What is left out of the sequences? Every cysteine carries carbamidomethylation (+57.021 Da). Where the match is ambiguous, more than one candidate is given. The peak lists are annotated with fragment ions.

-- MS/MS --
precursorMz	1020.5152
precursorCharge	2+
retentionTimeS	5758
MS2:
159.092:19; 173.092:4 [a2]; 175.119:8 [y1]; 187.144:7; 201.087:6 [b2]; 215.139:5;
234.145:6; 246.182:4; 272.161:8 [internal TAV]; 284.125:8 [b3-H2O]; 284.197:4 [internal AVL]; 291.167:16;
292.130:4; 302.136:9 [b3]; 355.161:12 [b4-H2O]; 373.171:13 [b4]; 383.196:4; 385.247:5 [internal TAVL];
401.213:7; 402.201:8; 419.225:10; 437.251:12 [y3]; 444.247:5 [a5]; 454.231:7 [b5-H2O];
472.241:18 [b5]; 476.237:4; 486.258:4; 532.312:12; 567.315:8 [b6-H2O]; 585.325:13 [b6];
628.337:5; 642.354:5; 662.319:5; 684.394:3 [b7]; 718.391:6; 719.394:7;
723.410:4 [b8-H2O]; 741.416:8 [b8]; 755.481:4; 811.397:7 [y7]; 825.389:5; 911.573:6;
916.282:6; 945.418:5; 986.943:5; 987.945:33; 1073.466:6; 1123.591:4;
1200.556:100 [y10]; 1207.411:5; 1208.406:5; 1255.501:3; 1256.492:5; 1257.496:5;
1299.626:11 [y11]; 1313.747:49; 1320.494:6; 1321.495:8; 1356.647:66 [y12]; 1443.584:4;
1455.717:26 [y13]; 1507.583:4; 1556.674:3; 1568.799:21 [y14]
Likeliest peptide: AETAVLVGVPYEASTDYVR (prob. 0.99)
PTMs: none | Calculated monoisotopic mass: 2039.0211 Da | Precursor error: -2.6 ppm | Intensity explained: 55% | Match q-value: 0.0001 | Measured neutral mass: 2039.016 Da | Residues the ladder does not order: A1-E2, P10-E12, A13-D16, Y17-V18

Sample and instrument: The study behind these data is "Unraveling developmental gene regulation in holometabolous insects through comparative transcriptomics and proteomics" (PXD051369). Sample organism: Bombyx mori. Recorded for this sample: material: whole animal; time: egg, freshly laid (white); stage: egg. Digestion protease: trypsin. Instrument = Orbitrap Exploris 480; fragmentation = HCD.